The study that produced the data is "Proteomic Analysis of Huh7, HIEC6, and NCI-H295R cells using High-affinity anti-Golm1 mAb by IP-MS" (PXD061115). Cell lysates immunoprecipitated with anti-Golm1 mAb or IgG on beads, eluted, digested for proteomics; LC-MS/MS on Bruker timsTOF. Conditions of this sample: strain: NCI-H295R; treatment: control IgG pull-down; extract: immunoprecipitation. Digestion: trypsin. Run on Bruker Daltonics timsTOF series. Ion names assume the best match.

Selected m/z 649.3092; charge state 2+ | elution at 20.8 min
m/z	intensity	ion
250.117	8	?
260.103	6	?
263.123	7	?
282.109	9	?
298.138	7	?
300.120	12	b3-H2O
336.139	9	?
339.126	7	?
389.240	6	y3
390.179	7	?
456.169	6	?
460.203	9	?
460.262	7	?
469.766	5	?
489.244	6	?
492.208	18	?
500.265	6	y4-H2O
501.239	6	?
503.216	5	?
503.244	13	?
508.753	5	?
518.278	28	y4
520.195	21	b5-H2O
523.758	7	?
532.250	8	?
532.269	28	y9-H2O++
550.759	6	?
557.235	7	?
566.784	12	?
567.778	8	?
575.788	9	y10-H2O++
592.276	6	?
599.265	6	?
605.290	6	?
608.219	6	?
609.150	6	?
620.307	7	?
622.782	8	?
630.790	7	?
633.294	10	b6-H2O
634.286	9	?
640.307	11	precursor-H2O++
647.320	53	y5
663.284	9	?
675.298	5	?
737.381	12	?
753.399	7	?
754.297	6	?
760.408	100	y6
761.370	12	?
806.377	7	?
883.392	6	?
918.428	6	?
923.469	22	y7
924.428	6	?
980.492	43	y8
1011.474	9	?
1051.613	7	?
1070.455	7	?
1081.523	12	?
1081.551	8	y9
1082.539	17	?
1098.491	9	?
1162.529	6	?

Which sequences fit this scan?
ESTGYLEELEK
Posterior probability: 0.99